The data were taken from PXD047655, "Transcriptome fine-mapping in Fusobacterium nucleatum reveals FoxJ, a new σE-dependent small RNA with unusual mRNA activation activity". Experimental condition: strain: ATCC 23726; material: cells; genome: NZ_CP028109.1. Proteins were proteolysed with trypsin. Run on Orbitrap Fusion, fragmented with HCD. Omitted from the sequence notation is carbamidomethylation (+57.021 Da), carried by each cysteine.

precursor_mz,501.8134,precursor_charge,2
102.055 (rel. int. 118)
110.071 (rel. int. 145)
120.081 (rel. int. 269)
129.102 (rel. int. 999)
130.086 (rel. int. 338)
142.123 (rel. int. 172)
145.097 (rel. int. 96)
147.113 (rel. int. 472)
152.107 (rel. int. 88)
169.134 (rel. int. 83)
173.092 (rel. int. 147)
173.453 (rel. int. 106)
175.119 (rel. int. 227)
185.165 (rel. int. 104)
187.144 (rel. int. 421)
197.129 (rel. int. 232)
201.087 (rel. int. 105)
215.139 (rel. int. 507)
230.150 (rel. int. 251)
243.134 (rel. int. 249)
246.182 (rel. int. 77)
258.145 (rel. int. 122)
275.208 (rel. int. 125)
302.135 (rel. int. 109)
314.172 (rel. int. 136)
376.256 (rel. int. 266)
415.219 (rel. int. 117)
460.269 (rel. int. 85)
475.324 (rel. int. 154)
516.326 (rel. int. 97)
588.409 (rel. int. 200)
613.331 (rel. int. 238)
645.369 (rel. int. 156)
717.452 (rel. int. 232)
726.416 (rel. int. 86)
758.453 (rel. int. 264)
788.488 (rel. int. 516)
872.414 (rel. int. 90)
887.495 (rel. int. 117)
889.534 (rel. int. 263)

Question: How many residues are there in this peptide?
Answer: A total of 9 residues.

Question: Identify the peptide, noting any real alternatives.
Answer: LTAELVTKK 0.99

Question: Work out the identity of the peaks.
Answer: imm(E) at 102.055, y1-H2O+ at 129.102, y1-NH3+ at 130.086, TA-CO internal at 145.097, y1+ at 147.113, TA internal at 173.092, a2+ at 187.144, b2-H2O+ at 197.129, AE internal at 201.087, b2+ at 215.139, TK internal at 230.150, EL internal at 243.134, y2+ at 275.208, TAE internal at 302.135, AEL internal at 314.172, y3+ at 376.256, b4+ at 415.219, y4+ at 475.324, y5+ at 588.409, y6+ at 717.452, y7+ at 788.488, y8+ at 889.534